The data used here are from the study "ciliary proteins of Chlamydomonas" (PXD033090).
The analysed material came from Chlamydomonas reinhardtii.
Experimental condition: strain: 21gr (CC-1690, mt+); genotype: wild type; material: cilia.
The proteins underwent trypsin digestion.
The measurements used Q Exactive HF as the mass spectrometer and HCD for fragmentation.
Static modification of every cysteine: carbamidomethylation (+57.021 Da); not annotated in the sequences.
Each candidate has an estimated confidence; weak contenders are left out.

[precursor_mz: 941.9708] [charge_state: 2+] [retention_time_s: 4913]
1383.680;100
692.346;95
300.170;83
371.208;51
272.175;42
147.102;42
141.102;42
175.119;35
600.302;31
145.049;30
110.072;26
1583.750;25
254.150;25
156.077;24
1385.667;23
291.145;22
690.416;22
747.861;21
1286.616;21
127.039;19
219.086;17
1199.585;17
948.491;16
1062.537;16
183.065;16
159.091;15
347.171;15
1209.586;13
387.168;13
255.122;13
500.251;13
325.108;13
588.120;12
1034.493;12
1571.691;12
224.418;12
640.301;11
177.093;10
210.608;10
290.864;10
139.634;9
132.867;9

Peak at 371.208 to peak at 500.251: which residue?
That is a gap of 129.043, so it matches glutamate (E) (residue mass 129.043).

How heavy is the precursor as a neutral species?
Multiplying (m/z − 1.00728) by 2 gives a neutral mass of 1881.927 Da.

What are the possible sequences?
1. IWAEPSHNEETLSTLR - 99%

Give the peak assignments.
175.119 -> y1 +R, 690.416 -> y6, 948.491 -> y8 +EE, 1062.537 -> y9 +N, 1199.585 -> y10 +H, 600.302 -> y10 2+, 1286.616 -> y11 +S, 1383.680 -> y12 +P, 692.346 -> y12 2+, 1583.750 -> y14 +AE, 300.170 -> b2 +IW, 371.208 -> b3 +A, 500.251 -> b4 +E, 747.861 -> b13 2+, 272.175 -> a2, 387.168 -> WAE internal, 110.072 -> immonium H, 159.091 -> immonium W

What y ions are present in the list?
y1, y6, y8, y9, y10, y11, y12 and y14.

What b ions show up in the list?
b2, b3, b4 and b13.

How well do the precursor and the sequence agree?
The m/z should be 941.9683 in theory, so the error is +2.6 ppm.